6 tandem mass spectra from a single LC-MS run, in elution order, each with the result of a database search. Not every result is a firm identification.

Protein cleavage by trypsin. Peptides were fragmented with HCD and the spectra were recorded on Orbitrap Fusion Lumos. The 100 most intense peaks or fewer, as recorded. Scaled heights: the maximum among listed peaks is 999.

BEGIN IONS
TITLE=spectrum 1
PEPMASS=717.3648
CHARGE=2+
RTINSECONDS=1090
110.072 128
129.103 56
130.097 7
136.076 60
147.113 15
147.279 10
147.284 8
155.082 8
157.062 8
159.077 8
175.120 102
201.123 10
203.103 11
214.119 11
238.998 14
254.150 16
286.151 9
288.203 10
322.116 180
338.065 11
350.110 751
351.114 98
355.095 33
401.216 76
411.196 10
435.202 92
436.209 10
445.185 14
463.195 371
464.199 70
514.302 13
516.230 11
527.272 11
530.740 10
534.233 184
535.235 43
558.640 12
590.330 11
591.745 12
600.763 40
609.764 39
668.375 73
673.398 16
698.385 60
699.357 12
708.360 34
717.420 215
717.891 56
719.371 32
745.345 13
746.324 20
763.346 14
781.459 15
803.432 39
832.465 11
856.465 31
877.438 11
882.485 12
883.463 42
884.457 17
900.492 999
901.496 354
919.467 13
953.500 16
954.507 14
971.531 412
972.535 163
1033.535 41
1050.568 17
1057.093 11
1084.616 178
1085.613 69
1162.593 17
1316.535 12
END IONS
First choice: DN[Ammonia-loss]HLAPGQQTTLR (confidence 0.40); or something unlisted (confidence 0.60)
Measured neutral mass: 1432.715 Da
Assigned peaks:
900.492: y8
350.110: b3
971.531: y9
463.195: b4
901.496: y8 isotope
534.233: b5
322.116: a3
1084.616: y10
972.535: y9 isotope
110.072: immonium H
175.120: y1
351.114: b3 isotope
435.202: a4
464.199: b4 isotope
1085.613: y10 isotope
535.235: b5 isotope
883.463: y8-NH3
803.432: y7
708.360: precursor-H2O 2+
445.185: b4-H2O
882.485: y8-H2O
203.103: TT internal
436.209: a4 isotope
288.203: y2
155.082: PG internal

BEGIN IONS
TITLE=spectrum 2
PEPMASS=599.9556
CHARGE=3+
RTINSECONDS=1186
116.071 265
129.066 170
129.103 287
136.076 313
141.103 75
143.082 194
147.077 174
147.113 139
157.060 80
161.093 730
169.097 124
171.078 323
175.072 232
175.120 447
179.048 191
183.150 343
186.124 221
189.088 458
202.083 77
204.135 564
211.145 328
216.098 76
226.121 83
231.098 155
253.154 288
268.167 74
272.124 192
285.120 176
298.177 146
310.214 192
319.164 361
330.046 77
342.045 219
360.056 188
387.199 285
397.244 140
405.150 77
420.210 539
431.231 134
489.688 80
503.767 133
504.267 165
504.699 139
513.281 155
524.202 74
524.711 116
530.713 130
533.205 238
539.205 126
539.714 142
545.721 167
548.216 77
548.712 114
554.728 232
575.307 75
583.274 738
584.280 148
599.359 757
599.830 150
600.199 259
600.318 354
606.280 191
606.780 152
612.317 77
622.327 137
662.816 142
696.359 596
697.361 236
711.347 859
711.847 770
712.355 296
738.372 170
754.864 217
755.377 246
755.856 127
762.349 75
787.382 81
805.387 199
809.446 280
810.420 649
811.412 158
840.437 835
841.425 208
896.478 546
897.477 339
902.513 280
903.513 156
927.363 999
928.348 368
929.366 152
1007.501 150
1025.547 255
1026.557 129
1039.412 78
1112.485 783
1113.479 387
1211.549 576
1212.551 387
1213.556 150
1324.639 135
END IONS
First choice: TSTSPIVK[Carboxymethyl]SFNRNEC[Carbamidomethyl] (confidence 0.65); or something unlisted (confidence 0.35)
Measured neutral mass: 1796.845 Da
Assigned peaks:
711.347: y11 2+
1112.485: y8
711.847: y11 2+ isotope
161.093: a2
1211.549: y9
189.088: b2
1113.479: y8 isotope
1212.551: y9 isotope
171.078: b2-H2O
712.355: y11 2+ 2nd isotope
754.864: y12 2+
805.387: y13 2+
310.214: PIV internal
272.124: b3-H2O
179.048: y1
606.280: y9 2+
606.780: y9 2+ isotope
1213.556: y9 2nd isotope
298.177: SPI internal
662.816: y10 2+
397.244: SPIV internal
1324.639: y10

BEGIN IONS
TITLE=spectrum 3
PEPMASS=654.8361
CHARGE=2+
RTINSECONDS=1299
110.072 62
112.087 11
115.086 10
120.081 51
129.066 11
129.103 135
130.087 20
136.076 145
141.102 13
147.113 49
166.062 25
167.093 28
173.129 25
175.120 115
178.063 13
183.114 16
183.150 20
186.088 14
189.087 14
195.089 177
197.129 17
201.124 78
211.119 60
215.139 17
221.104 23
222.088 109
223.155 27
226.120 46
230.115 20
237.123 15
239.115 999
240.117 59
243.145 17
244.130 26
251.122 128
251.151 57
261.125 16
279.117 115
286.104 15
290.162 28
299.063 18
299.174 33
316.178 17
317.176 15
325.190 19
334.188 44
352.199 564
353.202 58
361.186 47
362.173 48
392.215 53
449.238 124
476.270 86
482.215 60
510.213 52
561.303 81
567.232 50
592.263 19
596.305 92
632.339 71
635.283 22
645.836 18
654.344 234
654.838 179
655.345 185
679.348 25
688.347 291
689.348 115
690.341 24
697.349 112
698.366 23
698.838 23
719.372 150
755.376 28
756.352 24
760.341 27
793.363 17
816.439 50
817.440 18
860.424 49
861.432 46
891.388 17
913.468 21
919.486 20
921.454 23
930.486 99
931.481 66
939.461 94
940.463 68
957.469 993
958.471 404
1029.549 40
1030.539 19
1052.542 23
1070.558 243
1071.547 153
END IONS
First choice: MFVNKPDGMIR picked at isotope +1 (confidence 0.80); or something unlisted (confidence 0.20)
Measured neutral mass: 1307.658 Da (M+1 peak)
Assigned peaks:
688.347: y6
251.122: a2
689.348: y6 isotope
279.117: b2
175.120: y1
930.486: y8
476.270: y4
120.081: immonium F
816.439: y7
1029.549: y9
817.440: y7 isotope
112.087: immonium R-NH3

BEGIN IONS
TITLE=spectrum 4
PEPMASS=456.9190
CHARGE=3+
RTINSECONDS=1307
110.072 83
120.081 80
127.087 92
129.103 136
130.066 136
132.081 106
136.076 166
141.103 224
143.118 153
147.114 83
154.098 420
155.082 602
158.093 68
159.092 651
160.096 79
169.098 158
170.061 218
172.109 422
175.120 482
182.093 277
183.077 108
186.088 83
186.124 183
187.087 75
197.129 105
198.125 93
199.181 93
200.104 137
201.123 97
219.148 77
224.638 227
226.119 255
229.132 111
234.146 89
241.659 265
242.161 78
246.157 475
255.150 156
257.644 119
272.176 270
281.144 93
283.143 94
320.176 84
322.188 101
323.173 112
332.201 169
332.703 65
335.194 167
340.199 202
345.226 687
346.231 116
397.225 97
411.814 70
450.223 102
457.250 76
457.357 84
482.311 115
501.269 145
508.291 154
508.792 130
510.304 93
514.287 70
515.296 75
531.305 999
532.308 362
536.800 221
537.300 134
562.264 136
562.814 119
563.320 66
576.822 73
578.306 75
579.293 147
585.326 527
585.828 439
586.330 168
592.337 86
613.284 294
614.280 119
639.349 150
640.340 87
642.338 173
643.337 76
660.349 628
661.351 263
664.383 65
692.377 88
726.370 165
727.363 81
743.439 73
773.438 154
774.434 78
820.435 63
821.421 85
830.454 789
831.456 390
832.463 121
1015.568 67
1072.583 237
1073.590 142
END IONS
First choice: QAPGK[Carbamidomethyl]GLEWVAR (confidence 0.90)
Mods: carbamidomethylation on K5
Elemental formula: C61H97N19O17
Calculated mass: 1367.7310 Da
Precursor mass error: +3.1 ppm
Bond coverage: 10 of 11
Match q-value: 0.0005
Measured neutral mass: 1367.735 Da
Assigned peaks:
531.305: y4
830.454: y7
345.226: y3
159.092: immonium W
660.349: y5
155.082: PG internal
585.326: y10 2+
175.120: y1
246.157: y2
585.828: y10 2+ isotope
172.109: a2
831.456: y7 isotope
532.308: y4 isotope
182.093: b2-H2O
661.351: y5 isotope
226.119: APG internal
1072.583: y9
141.103: AP-CO internal
536.800: y9 2+
340.199: PGK[Carbamidomethyl] internal
642.338: y5-H2O
586.330: y10 2+ 2nd isotope
169.098: AP internal
508.291: y8 2+
773.438: y6
639.349: PGK[Carbamidomethyl]GLE internal
579.293: b6-NH3
1073.590: y9 isotope
200.104: b2
537.300: y9 2+ isotope
508.792: y8 2+ isotope
832.463: y7 2nd isotope
257.644: y4-NH3 2+
346.231: y3 isotope
229.132: y2-NH3
183.077: b2-NH3
510.304: PGK[Carbamidomethyl]GL internal
127.087: PG-CO internal
692.377: b7-NH3
821.421: b8-NH3
160.096: immonium W isotope
774.434: y6 isotope
643.337: y5-H2O isotope
578.306: b6-H2O
158.093: y1-NH3
1015.568: y8
820.435: b8-H2O

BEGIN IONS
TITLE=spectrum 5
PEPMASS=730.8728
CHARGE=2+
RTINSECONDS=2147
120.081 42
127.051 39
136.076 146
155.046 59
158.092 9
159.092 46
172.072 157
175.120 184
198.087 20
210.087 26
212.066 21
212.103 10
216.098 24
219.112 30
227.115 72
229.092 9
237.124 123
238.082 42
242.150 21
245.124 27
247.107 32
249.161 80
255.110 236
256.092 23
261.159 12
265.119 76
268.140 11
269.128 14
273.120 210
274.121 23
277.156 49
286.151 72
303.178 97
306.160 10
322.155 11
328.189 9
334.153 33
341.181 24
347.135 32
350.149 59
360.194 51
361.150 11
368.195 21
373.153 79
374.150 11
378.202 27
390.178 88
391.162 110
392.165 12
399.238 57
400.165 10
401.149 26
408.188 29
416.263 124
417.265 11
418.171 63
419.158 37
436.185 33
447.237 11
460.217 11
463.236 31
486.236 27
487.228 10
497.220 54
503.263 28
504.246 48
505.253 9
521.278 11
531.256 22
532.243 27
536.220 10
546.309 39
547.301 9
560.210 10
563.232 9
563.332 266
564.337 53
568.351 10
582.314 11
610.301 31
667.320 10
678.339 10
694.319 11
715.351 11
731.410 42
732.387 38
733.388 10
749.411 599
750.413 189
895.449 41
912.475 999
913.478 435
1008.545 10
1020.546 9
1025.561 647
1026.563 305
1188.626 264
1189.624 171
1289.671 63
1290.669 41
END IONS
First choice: NGTYLSAGHSIGQR (confidence 0.90)
Mods: none
Elemental formula: C61H97N21O21
Calculated mass: 1459.7168 Da
Precursor mass error: +9.8 ppm
Bond coverage: 7 of 13
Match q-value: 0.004
Measured neutral mass: 1459.731 Da
Assigned peaks:
912.475: y9
1025.561: y10
913.478: y9 isotope
1026.563: y10 isotope
1188.626: y11
255.110: b3-H2O
273.120: b3
175.120: y1
1189.624: y11 isotope
172.072: b2
136.076: immonium Y
237.124: TY-CO internal
303.178: y2
249.161: YL-CO internal
265.119: TY internal
286.151: y2-NH3
1289.671: y12
418.171: b4-H2O
155.046: b2-NH3
360.194: y3
277.156: YL internal
1290.669: y12 isotope
895.449: y9-NH3
419.158: b4-NH3
436.185: b4
247.107: TY-H2O internal
408.188: a4
532.243: b5-NH3
378.202: TYL internal
245.124: a3
216.098: SAG internal
256.092: b3-NH3
274.121: b3 isotope
531.256: b5-H2O
198.087: SAG-H2O internal
1008.545: y10-NH3
158.092: y1-NH3

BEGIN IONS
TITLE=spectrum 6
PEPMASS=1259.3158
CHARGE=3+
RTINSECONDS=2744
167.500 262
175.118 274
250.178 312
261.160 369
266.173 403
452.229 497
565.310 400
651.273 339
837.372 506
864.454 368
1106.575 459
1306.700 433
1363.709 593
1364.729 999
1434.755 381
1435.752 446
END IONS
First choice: LFVGNLAYDVNSQALAM[Oxidation]LFEQAGTVEIAEVIYNR picked at isotope +1 (confidence 0.85); or something unlisted (confidence 0.15)
Mods: oxidation on M17
Elemental formula: C170H264N42O53S
Calculated mass: 3773.8975 Da
Bond coverage: 9 of 33
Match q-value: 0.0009
Measured neutral mass: 3774.926 Da (M+1 peak)
Assigned peaks:
1363.709: y12
452.229: y3
1106.575: y9
1435.752: y13 isotope
1306.700: y11
565.310: y4
1434.755: y13
261.160: b2
864.454: y7
175.118: y1